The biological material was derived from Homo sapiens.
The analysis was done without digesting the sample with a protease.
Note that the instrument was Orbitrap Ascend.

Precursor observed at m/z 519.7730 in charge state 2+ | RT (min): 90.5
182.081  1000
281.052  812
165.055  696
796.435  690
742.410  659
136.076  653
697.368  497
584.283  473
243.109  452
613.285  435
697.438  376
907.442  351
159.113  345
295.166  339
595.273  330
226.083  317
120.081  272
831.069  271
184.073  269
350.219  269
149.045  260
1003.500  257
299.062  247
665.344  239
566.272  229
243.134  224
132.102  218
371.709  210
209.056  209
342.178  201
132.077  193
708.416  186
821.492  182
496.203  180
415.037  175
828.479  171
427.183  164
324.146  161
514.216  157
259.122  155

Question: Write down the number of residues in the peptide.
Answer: Length: 8 residues.

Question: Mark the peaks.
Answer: 132.102 = y1 +I | 584.283 = y4 +HWE | 697.368 = y5 +I | 796.435 = y6 +V | 243.109 = b2 +NQ | 342.178 = b3 +V | 907.442 = b7 | 243.134 = y2-H2O | 566.272 = y4-H2O | 226.083 = b2-NH3 | 350.219 = VIH internal

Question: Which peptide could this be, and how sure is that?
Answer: NQVIHWEI (confidence 99%)

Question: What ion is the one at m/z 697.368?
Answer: The peak at m/z 697.368 is the ion y5, which here means the last 5 residues (IHWEI), charge 1+.